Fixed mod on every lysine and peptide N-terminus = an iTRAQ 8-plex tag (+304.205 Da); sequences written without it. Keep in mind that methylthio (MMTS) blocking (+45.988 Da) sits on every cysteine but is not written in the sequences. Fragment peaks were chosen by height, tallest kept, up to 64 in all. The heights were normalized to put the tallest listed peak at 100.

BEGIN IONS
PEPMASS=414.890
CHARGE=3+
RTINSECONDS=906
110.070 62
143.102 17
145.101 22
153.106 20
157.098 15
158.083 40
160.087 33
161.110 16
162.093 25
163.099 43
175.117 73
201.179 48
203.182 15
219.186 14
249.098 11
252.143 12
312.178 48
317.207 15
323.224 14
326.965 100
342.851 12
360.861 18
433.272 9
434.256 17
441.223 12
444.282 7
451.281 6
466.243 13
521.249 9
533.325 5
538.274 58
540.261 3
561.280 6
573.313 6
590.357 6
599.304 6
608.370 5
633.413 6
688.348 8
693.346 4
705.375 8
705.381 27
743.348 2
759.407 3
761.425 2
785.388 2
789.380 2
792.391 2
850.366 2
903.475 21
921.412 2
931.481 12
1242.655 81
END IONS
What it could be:
1. ERDPEHR | good, 90%
Modified residues: only the fixed ones; Formula: C44[13C]7H83N18[15N]O17; Theoretical neutral mass: 1241.6420 Da; Bond coverage: 6 of 6; Taxon: Homo sapiens; Measured neutral mass: 1241.648 Da
Labelled peaks:
1242.66,p
175.12,y_1
110.07,imm H
538.27,y_4
312.18,y_2
705.38,b_3
434.26,b_1
466.24,b_5^2+
931.48,b_5
441.22,y_3
521.25,y_4-NH3
590.36,b_2

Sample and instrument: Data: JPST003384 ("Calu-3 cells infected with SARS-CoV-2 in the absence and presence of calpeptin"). The sample analysed here came from Homo sapiens. The sample: strain: Calu-3; material: cells. Proteolysis: trypsin. Note that the instrument was TripleTOF 5600.